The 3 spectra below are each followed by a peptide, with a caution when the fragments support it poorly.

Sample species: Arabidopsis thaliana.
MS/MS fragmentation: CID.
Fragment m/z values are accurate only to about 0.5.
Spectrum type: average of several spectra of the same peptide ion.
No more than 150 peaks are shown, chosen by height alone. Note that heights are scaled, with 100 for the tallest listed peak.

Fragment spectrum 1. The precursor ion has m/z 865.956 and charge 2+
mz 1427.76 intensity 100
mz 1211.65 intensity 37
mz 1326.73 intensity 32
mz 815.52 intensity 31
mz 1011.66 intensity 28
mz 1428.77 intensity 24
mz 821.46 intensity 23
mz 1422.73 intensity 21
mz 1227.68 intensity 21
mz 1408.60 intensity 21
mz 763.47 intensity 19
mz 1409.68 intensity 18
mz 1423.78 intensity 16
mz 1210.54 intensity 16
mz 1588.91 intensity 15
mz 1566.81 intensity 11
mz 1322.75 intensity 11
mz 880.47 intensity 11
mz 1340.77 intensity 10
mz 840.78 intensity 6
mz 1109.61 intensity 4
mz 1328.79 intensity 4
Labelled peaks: 763.47 -> b4; 821.46 -> y7; 1011.66 -> b6; 1211.65 -> y10; 1322.75 -> y11-17; 1427.76 -> a10
First choice: (+304.21)-SQNEFTSIMLTR (0.90)
Calculated monoisotopic mass: 1729.8976 Da

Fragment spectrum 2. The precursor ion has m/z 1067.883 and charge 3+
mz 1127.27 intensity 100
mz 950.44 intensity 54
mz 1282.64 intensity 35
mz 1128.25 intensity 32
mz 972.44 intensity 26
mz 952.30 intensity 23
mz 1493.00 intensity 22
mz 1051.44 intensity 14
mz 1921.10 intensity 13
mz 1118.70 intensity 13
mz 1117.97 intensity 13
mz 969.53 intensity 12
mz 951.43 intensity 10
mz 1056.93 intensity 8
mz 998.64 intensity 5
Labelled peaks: 952.30 -> y14-18(2+); 969.53 -> b6-18; 1117.97 -> b14-18(2+); 1127.27 -> b14(2+); 1921.10 -> y14
First choice: (+304.21)-TAFSFEFFPPK(+304.21)TEDGVDNLFER (0.60) / another sequence or form (0.40)

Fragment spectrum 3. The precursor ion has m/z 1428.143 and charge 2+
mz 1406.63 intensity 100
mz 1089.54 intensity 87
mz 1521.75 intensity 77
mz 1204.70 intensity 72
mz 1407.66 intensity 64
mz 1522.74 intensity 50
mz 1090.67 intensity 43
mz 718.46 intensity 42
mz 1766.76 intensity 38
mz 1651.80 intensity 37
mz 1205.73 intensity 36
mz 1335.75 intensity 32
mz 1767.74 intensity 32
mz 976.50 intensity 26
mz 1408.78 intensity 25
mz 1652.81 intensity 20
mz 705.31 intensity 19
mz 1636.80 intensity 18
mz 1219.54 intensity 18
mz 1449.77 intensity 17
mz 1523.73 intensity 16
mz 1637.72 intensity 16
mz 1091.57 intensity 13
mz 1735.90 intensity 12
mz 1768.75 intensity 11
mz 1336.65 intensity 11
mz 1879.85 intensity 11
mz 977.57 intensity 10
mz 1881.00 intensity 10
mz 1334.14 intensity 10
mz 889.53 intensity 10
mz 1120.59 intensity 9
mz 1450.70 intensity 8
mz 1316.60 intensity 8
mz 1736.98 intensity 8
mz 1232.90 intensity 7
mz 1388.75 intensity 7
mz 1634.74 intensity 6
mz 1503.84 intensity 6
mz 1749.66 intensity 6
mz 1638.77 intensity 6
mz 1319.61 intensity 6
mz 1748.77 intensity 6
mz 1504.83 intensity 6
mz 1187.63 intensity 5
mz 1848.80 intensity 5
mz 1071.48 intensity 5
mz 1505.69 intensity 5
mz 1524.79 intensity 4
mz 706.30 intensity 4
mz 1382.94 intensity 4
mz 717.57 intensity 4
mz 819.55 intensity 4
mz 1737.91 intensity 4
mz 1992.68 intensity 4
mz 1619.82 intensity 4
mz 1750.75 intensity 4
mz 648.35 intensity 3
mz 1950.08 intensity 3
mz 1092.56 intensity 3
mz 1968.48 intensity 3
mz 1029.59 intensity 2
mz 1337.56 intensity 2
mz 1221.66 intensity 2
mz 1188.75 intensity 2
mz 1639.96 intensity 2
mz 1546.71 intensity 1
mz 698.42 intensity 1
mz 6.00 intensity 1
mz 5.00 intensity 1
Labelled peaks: 648.35 -> y5; 705.31 -> y6; 706.30 -> y6 isotope; 718.46 -> b4; 819.55 -> a5; 889.53 -> y8; 976.50 -> y9; 977.57 -> y9 isotope; 1071.48 -> y10-18; 1089.54 -> y10; 1090.67 -> y10 isotope; 1120.59 -> b7; 1187.63 -> y11-17; 1188.75 -> y11-17 isotope; 1204.70 -> y11; 1205.73 -> y11 isotope; 1219.54 -> b8; 1232.90 -> y22(2+); 1316.60 -> b9-18; 1319.61 -> y12; 1388.75 -> y13-18; 1406.63 -> y13; 1407.66 -> y13 isotope; 1449.77 -> b10; 1450.70 -> b10 isotope; 1503.84 -> y14-18; 1504.83 -> y14-18 isotope; 1521.75 -> y14; 1522.74 -> y14 isotope; 1619.82 -> y15-17; 1634.74 -> b12-17; 1636.80 -> y15; 1637.72 -> y15 isotope; 1651.80 -> b12; 1652.81 -> b12 isotope; 1735.90 -> y16; 1736.98 -> y16 isotope; 1748.77 -> b13-18; 1749.66 -> b13-18 isotope; 1766.76 -> b13; 1767.74 -> b13 isotope; 1848.80 -> y17; 1879.85 -> b14; 1881.00 -> b14 isotope
First choice: (+304.21)-SPNDEC(+57.02)IVDDSDDISALGSEEQR (0.99)
Calculated monoisotopic mass: 2854.2717 Da | From protein: Fructose-1,6-bisphosphatase 1, chloroplastic (CFBP1, P25851)